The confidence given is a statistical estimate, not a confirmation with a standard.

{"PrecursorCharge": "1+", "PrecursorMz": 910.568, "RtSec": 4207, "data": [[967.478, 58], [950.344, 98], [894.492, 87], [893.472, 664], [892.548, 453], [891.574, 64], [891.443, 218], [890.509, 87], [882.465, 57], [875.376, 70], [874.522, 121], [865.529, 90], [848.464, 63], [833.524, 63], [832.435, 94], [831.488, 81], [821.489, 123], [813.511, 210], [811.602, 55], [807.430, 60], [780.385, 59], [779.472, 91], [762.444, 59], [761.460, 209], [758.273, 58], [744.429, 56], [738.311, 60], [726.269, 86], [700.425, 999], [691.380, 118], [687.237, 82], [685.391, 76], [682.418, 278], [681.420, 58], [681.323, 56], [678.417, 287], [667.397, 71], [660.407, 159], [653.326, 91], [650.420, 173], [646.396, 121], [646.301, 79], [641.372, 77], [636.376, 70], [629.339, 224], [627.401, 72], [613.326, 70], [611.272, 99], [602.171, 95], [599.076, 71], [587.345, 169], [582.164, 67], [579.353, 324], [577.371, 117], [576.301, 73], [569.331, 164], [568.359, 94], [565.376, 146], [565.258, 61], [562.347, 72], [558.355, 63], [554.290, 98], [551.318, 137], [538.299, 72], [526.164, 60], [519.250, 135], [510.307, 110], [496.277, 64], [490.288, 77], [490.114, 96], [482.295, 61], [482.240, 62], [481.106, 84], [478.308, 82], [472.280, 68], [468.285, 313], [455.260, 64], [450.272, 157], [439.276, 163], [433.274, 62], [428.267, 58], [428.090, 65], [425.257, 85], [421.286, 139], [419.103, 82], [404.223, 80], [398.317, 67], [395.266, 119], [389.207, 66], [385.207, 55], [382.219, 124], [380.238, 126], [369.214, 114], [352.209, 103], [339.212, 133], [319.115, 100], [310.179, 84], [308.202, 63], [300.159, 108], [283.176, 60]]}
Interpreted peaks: 308.202 b3, 369.214 int. PLGT, 421.286 b4, 433.274 y4, 468.285 int. PLGTV, 472.280 y5-H2O, 478.308 b5, 490.288 y5, 569.331 int. PLGTVT, 579.353 b6, 650.420 a7, 660.407 b7-H2O, 678.417 b7, 682.418 y7-H2O, 700.425 y7, 761.460 b8-H2O, 779.472 b8, 813.511 y8, 892.548 parent-H2O
Candidates, best first:
1. PLPLGTVTI (secure)
Elemental formula: C43H75N9O12
Calculated mass: 909.5535 Da
Matched intensity: 35%
Backbone bonds with an ion: 8 of 8
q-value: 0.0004
Neutral mass: 909.561 Da

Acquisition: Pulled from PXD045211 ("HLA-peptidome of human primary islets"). Organism: Homo sapiens. Prep note: protease digestion skipped. The peptides were measured on timsTOF SCP.